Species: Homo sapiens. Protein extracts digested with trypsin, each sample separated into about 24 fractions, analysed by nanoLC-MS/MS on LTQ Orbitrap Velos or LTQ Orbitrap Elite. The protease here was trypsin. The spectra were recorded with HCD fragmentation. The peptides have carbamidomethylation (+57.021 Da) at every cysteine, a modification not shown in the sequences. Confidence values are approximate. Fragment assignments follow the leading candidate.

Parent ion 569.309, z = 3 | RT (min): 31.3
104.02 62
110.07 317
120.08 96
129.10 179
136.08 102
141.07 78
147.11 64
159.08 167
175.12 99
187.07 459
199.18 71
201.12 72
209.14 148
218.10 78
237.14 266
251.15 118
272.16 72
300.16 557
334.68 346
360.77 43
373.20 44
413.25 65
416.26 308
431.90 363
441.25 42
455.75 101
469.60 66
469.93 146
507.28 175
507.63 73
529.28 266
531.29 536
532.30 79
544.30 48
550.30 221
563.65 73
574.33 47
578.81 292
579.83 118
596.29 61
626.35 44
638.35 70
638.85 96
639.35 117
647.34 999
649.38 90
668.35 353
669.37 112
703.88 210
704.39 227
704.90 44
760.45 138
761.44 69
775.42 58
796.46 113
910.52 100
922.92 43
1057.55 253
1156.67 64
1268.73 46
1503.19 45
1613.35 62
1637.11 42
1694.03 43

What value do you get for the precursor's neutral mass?
1704.905 Da [(m/z − 1.00728) × 3].

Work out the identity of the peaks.
175.12 = y1 +R | 416.26 = y4 +GAL | 531.29 = y5 +D | 668.35 = y6 +H | 334.68 = y6++ | 1057.55 = y9 +FNK | 529.28 = y9++ | 578.81 = y10++ +V | 647.34 = y11++ +H | 703.88 = y12++ +I | 507.28 = y13+++ +L | 187.07 = b2 +GE | 300.16 = b3 +L | 550.30 = b5 +IH | 638.35 = y11-H2O++ | 159.08 = a2 | 272.16 = a3 | 209.14 = internal-HV-CO | 237.14 = internal-HV | 251.15 = internal-IH | 110.07 = imm H | 120.08 = imm F | 638.85 = y11-H2O++ 13C | 639.35 = y11-H2O++ 13C2 | 704.39 = y12++ 13C

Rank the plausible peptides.
GELIHVFNKHDGALR
Estimated probability: 99%
Other candidates: none close